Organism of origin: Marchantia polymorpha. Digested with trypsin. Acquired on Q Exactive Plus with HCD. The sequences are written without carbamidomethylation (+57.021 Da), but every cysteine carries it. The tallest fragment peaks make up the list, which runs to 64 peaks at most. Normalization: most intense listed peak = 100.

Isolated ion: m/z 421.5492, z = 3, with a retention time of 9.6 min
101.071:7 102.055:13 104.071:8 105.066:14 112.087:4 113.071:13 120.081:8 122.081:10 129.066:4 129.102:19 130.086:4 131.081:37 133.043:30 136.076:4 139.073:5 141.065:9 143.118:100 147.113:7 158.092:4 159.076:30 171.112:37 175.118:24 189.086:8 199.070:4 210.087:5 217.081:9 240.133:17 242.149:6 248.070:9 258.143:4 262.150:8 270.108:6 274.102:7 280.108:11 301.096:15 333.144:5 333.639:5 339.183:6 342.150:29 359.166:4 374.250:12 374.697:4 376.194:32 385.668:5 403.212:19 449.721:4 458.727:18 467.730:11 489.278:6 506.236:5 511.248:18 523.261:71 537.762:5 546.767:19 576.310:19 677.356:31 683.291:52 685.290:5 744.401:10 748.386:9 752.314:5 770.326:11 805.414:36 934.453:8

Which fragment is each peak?
y1 +R at 175.118; y3 +AK at 374.250; y4 +D at 489.278; y5 +S at 576.310; y6 +T at 677.356; y6^2 at 339.183; y7 +A at 748.386; y7^2 at 374.697; y8 +G at 805.414; y8^2 at 403.212; y9 +E at 934.453; y9^2 at 467.730; y10^2 +S at 511.248; y11^2 +A at 546.767; b2 +AV at 171.112; b3 +A at 242.149; y1-17 at 158.092; y9-18^2 at 458.727; y11-18^2 at 537.762; a2 at 143.118; int GA-28 at 101.071; int GA at 129.066; int TS at 189.086; int SE-18 at 199.070; int SE at 217.081; int VAS-18 at 240.133; int VAS at 258.143; int SEG at 274.102; immonium E at 102.055; immonium R-17 at 112.087

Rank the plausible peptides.
AVASEGATSDAKR
Assignment confidence: near certain
Probable second peptide in the scan: ASCFNSR [z=2] - b2 at 159.076; y2 at 262.150; y3 at 376.194; y4 at 523.261; y5 at 683.291; y6 at 770.326